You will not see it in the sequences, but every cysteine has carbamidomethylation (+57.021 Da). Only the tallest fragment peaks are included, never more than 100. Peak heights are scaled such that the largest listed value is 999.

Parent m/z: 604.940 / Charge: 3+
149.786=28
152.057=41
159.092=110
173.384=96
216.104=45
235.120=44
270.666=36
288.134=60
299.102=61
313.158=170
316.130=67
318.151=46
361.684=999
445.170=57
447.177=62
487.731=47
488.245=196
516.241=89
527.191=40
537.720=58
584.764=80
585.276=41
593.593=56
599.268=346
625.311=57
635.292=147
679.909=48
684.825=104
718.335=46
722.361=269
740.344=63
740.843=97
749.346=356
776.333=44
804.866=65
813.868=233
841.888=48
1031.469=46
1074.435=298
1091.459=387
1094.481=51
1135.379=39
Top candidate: WQ(+0.98)EVTHGHDPHESPR, 99%
Modifications: deamidation on Q2
Chemical formula: C78H109N25O26
Monoisotopic mass: 1811.7976 Da
Share of listed intensity explained: 87%
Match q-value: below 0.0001
From protein: NADH-quinone oxidoreductase subunit L (nuoL, A0A0D8FYQ5)
Precursor neutral mass: 1811.798 Da
Residues the ladder does not order: H8-D9, E12-R15
Fragment annotation: 361.684: y6++; 1091.459: b9; 749.346: y13++; 599.268: prec-NH3+++; 1074.435: b9-NH3; 722.361: y6; 813.868: y14++; 488.245: y4; 313.158: y5++; 635.292: y11++; 159.092: Imm-W; 684.825: y12++; 740.843: y13-NH3++; 516.241: y9++; 584.764: y10++; 316.130: b2; 804.866: y14-H2O++; 740.344: y13-H2O++; 447.177: internal HGHD; 299.102: b2-NH3; 288.134: a2; 537.720: b9-NH3++; 625.311: y5; 445.170: b3; 487.731: y8++; 1031.469: y9; 235.120: internal PH

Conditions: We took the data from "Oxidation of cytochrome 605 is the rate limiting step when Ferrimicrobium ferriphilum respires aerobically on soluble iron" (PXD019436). The sample derives from Ferrimicrobium acidiphilum DSM 19497. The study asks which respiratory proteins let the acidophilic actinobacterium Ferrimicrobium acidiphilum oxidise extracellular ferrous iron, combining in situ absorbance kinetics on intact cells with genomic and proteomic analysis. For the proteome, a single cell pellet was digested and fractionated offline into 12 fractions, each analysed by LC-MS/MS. Digestion: trypsin. Run on Orbitrap Fusion, fragmented with HCD.